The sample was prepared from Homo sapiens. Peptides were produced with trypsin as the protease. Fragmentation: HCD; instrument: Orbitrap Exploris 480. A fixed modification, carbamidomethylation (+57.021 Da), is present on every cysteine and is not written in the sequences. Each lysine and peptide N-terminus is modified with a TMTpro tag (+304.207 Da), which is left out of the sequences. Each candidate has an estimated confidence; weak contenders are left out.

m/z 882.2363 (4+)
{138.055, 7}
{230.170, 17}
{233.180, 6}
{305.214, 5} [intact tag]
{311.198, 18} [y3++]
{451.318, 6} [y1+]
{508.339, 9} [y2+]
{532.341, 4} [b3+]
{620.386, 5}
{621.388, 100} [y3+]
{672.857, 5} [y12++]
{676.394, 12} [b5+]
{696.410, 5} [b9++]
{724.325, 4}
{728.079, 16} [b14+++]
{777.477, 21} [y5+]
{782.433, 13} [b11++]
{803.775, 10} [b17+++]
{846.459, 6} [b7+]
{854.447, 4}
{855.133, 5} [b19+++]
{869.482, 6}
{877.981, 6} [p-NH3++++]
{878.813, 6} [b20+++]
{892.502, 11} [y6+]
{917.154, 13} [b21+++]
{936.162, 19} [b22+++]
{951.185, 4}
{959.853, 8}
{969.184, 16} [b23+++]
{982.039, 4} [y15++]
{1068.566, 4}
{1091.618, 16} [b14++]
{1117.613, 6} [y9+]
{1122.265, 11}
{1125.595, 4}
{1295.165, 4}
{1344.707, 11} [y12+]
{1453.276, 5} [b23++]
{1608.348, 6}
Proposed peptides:
1. GGLGSP(ox)GP(ox)KGDKGEP(ox)GGPGADGVP(ox)GK 65%
2. GGLGSP(ox)GP(ox)KGDKGEPGGP(ox)GADGVP(ox)GK 5%
3. something else 30%